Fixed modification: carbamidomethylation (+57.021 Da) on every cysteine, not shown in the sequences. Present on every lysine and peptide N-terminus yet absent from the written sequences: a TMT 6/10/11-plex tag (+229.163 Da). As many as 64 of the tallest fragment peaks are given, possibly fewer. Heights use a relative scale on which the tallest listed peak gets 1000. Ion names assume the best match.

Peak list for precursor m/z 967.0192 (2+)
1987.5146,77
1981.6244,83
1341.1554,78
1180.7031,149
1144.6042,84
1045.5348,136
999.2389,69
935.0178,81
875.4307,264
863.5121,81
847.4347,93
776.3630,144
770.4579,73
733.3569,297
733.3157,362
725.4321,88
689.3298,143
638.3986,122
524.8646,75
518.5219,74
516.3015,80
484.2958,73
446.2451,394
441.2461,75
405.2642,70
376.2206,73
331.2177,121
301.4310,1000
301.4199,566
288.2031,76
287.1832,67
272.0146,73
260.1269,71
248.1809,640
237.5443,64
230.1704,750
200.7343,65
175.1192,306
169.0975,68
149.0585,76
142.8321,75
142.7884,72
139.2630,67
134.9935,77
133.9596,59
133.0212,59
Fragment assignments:
- 175.1192: y1+
- 230.1704: cleaved tag
- 288.2031: y2+
- 331.2177: b1+
- 446.2451: b2+
- 638.3986: y6-CH4SO+
- 689.3298: b4+
- 725.4321: y7-CH4SO+
- 776.3630: b5+
- 847.4347: a6+
- 875.4307: b6+
- 935.0178: parent-CH4SO++
- 1045.5348: b8+
- 1144.6042: b9+
- 1180.7031: y12-CH4SO+
Putative peptide: TDQDSVIGVSPAVM(ox)IR (0.99)
Mods: oxidation on M14
Elemental formula: C79[13C]4H142N21[15N]O28S
Monoisotopic mass: 1932.0189 Da
Mass error: +2.5 ppm
Explained intensity: 38%
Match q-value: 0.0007
Protein match: MAP kinase-activating death domain protein (Madd, Q80U28)
Measured neutral mass: 1932.024 Da
Residues the ladder does not order: Q3-D4, I7-G8, S10-M14

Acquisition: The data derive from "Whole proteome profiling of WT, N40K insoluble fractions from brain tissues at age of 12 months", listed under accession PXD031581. The sample was taken from Mus musculus. Conditions of this sample: run type: fraction series; material: hippocampus; time: 12 months of age; extract: RIPA-insoluble fraction (8 M urea, 2% SDS); tmt mix: wild type and N40K transgenic; fraction: 34. Proteins were cut into peptides with trypsin. Instrument = Q Exactive HF; fragmentation = HCD.